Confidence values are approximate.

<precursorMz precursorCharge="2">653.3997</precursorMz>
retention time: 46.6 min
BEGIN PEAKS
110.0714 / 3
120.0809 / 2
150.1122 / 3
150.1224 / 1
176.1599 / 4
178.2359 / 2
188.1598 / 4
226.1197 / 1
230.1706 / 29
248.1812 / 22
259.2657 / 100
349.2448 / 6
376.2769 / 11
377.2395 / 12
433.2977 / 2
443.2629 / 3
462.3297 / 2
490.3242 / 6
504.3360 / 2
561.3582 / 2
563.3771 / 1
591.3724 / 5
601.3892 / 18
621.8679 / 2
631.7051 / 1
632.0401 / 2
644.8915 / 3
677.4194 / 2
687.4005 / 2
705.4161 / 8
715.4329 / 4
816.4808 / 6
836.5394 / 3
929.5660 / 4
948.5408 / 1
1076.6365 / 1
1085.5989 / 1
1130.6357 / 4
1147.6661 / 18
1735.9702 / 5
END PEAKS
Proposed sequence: [+229.1629]-FITNPQK[+229.1629] - firm
Monoisotopic mass: 1304.7858 Da
Explained intensity: 39%
Bond coverage: 6 of 6
Organism: Bacillus subtilis
Measured neutral mass: 1304.785 Da
Order not fixed by the main ion series: none
Ions assigned:
BEGIN PEAKS
110.0714 / 3 [n/a]
120.0809 / 2 [Imm-F]
150.1122 / 3 [n/a]
150.1224 / 1 [n/a]
176.1599 / 4 [n/a]
178.2359 / 2 [n/a]
188.1598 / 4 [n/a]
226.1197 / 1 [n/a]
230.1706 / 29 [intact tag]
248.1812 / 22 [n/a]
259.2657 / 100 [n/a]
349.2448 / 6 [a1]
376.2769 / 11 [y1]
377.2395 / 12 [b1]
433.2977 / 2 [n/a]
443.2629 / 3 [n/a]
462.3297 / 2 [a2]
490.3242 / 6 [b2]
504.3360 / 2 [y2]
561.3582 / 2 [n/a]
563.3771 / 1 [a3]
591.3724 / 5 [b3]
601.3892 / 18 [y3]
621.8679 / 2 [n/a]
631.7051 / 1 [n/a]
632.0401 / 2 [n/a]
644.8915 / 3 [precursor-NH3++]
677.4194 / 2 [a4]
687.4005 / 2 [b4-H2O]
705.4161 / 8 [b4]
715.4329 / 4 [y4]
816.4808 / 6 [y5]
836.5394 / 3 [n/a]
929.5660 / 4 [y6]
948.5408 / 1 [n/a]
1076.6365 / 1 [n/a]
1085.5989 / 1 [n/a]
1130.6357 / 4 [n/a]
1147.6661 / 18 [n/a]
1735.9702 / 5 [n/a]
END PEAKS

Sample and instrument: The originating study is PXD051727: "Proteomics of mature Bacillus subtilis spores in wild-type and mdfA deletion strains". This one is from Bacillus subtilis PY79. Experimental condition: strain: PY79; material: mature spores; extract: high pH reversed-phase peptide fraction; fraction: 7. Peptides were produced with trypsin as the protease. These spectra were measured on Orbitrap Fusion.